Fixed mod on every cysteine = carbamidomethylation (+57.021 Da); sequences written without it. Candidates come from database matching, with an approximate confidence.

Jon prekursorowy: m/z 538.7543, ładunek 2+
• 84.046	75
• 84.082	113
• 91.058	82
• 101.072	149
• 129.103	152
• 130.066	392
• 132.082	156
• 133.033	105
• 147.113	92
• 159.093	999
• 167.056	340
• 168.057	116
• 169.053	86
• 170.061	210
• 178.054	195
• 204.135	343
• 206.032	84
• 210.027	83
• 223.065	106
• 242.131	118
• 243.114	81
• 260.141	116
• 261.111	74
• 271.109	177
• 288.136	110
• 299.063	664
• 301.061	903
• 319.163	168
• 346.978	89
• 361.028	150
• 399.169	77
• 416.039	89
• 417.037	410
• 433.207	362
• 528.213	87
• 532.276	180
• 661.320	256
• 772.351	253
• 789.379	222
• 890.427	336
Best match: WTQEVNDGK
Est. probability: 99%
Formula: C46H69N13O17 | Calculated monoisotopic mass: 1075.4934 Da | Error: +0.6 ppm | Intensity explained: 46% | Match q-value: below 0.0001
Peak labels:
y1 +K: 147.113
y2 +G: 204.135
y3 +D: 319.163
y4 +N: 433.207
y5 +V: 532.276
y6 +E: 661.320
y7 +Q: 789.379
y8 +T: 890.427
b2 +WT: 288.136
y1-H2O: 129.103
y7-NH3: 772.351
b3-NH3: 399.169
b4-NH3: 528.213
a2: 260.141
imm. E-H2O: 84.046
imm. K-NH3: 84.082
imm. Q: 101.072
imm. W: 159.093

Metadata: Proteolysis: trypsin. MS instrument: Q Exactive.